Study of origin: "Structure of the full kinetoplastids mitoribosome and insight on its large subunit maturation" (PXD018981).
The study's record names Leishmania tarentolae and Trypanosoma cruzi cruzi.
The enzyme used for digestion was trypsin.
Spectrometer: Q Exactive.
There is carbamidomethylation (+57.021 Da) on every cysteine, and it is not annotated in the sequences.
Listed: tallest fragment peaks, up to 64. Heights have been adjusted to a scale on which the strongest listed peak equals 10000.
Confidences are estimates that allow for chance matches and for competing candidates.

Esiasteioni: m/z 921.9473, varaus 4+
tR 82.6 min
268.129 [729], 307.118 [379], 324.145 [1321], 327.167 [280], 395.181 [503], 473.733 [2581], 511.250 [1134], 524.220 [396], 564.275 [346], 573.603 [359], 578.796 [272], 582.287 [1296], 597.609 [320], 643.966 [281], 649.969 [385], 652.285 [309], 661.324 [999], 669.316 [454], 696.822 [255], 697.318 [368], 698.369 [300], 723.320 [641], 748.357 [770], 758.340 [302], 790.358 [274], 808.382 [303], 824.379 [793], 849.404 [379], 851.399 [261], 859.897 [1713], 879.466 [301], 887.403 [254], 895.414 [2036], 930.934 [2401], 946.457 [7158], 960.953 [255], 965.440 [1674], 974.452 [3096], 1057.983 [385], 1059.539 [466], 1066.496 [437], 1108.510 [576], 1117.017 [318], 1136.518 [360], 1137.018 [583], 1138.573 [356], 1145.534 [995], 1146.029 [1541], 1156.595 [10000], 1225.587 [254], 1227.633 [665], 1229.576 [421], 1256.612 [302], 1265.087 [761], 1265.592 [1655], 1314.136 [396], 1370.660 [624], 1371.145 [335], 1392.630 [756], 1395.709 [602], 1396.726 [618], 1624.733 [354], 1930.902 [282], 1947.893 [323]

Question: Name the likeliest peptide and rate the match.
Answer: WHAEGAAPSRAEEPSAAAASPSTGPAAPIPTSPSTSGGR [confident, 99%]

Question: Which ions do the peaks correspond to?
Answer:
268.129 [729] n/a, 307.118 [379] n/a, 324.145 [1321] b2, 327.167 [280] internal AAPS, 395.181 [503] b3, 473.733 [2581] y10^2+, 511.250 [1134] internal PSTGPA, 524.220 [396] b4, 564.275 [346] y6, 573.603 [359] b17^3+, 578.796 [272] y12^2+, 582.287 [1296] n/a, 597.609 [320] n/a, 643.966 [281] n/a, 649.969 [385] b20^3+, 652.285 [309] b6, 661.324 [999] y7, 669.316 [454] n/a, 696.822 [255] b13^2+, 697.318 [368] b13^2+ 13C, 698.369 [300] y15^2+, 723.320 [641] b7, 748.357 [770] y8, 758.340 [302] n/a, 790.358 [274] n/a, 808.382 [303] n/a, 824.379 [793] b16^2+, 849.404 [379] y9, 851.399 [261] n/a, 859.897 [1713] b17^2+, 879.466 [301] n/a, 887.403 [254] n/a, 895.414 [2036] b18^2+, 930.934 [2401] b19^2+, 946.457 [7158] y10, 960.953 [255] n/a, 965.440 [1674] b20-H2O^2+, 974.452 [3096] b20^2+, 1057.983 [385] b22-NH3^2+, 1059.539 [466] y11, 1066.496 [437] b22^2+, 1108.510 [576] b23-NH3^2+, 1117.017 [318] b23^2+, 1136.518 [360] b24-H2O^2+, 1137.018 [583] b24-NH3^2+, 1138.573 [356] y12-H2O, 1145.534 [995] b24^2+, 1146.029 [1541] b24^2+ 13C, 1156.595 [10000] y12, 1225.587 [254] n/a, 1227.633 [665] y13, 1229.576 [421] b26^2+, 1256.612 [302] n/a, 1265.087 [761] b27^2+, 1265.592 [1655] b27^2+ 13C, 1314.136 [396] n/a, 1370.660 [624] n/a, 1371.145 [335] n/a, 1392.630 [756] b13, 1395.709 [602] y15, 1396.726 [618] n/a, 1624.733 [354] n/a, 1930.902 [282] n/a, 1947.893 [323] b20